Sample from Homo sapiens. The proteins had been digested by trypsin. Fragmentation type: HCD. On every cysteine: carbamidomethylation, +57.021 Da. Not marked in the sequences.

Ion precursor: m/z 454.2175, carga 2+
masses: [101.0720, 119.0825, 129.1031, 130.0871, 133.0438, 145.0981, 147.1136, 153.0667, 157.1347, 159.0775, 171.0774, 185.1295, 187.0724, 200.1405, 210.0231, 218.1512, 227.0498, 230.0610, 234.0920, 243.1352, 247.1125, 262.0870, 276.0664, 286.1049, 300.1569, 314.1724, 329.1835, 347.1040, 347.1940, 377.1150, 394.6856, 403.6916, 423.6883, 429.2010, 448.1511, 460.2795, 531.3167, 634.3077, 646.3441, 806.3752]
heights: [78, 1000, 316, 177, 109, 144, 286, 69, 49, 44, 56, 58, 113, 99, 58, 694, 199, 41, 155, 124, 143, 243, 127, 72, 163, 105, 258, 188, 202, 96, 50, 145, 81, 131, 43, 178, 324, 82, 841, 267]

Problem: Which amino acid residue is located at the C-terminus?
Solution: Lysine (K)

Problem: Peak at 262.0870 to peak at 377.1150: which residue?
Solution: Subtraction gives 115.0280, which matches the residue mass of aspartate (D) (115.0269).

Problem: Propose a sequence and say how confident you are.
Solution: TCDALQ[Deamidated]AK
Est. probability: 99%

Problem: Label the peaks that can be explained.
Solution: y6 = 646.34, y2 = 218.15, y5 = 531.32, y1-H2O = 129.10, y1 = 147.11, y7 = 806.38, y3-H2O = 329.18, b2 = 262.09, y3 = 347.19, int. CDA = 347.10, y4 = 460.28, y1-NH3 = 130.09, int. DAL = 300.16, a2 = 234.09, y7 2+ = 403.69, int. DALQ[Deamidated] = 429.20, int. CD = 276.07, int. LQ[Deamidated] = 243.14, int. DA = 187.07, imm. C(cam) = 133.04, int. ALQ[Deamidated] = 314.17, y2-H2O = 200.14, b3 = 377.12, int. AL = 185.13, y7-H2O 2+ = 394.69, int. AL-CO = 157.13, int. DA-CO = 159.08, b4 = 448.15

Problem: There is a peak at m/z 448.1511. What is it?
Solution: The identity of the m/z 448.1511 peak is b4: the first 4 residues (TCDA), charge 1+.

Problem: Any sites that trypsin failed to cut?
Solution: None present.